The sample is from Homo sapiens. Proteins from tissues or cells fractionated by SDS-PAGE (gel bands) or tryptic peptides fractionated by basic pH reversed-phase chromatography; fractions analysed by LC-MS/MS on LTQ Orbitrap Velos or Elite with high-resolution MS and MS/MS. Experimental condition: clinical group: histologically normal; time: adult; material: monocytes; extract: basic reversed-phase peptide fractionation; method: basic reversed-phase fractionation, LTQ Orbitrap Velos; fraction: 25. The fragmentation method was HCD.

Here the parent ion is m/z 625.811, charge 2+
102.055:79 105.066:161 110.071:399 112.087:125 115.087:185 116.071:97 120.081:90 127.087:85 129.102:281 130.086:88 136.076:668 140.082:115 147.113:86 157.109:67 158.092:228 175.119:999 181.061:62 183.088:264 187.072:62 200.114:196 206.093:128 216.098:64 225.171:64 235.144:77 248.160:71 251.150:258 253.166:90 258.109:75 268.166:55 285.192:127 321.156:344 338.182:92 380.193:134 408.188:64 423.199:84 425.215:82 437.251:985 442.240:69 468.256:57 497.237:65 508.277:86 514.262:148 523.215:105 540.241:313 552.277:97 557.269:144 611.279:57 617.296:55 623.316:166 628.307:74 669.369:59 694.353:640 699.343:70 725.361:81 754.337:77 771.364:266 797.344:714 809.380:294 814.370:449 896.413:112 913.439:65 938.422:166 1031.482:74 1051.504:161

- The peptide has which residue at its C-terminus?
  That is arginine (R).

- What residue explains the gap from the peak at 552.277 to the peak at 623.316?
  A residue mass of 71.037, that of alanine (A), matches the observed gap of 71.039.

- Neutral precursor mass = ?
  Mass (neutral) 1249.607 Da, computed as (m/z − 1.00728) × 2.

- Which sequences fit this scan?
  (+43.01)-RLEDAADVYR, probability 0.99

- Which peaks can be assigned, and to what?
  175.119 is y1, 338.182 is y2, 437.251 is y3, 552.277 is y4, 623.316 is y5, 694.353 is y6, 809.380 is y7, 938.422 is y8, 1051.504 is y9, 200.114 is b1, 442.240 is b3, 557.269 is b4, 628.307 is b5, 699.343 is b6, 814.370 is b7, 913.439 is b8, 157.109 is y1-H2O, 158.092 is y1-NH3, 321.156 is y2-NH3, 425.215 is b3-NH3, 540.241 is b4-NH3, 611.279 is b5-NH3, 797.344 is b7-NH3, 896.413 is b8-NH3, 617.296 is parent-NH3++, 187.072 is int DA, 258.109 is int DAA, 102.055 is imm(E), 112.087 is imm(R-NH3), 136.076 is imm(Y)

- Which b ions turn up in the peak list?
  b1, b3, b4, b5, b6, b7 and b8.

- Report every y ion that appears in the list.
  y1, y2, y3, y4, y5, y6, y7, y8 and y9.

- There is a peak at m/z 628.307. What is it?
  The m/z 628.307 peak is b5, meaning the first 5 residues (RLEDA), charge 1+.

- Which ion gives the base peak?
  That's y1 at m/z 175.119, in other words the last residue (R), charge 1+.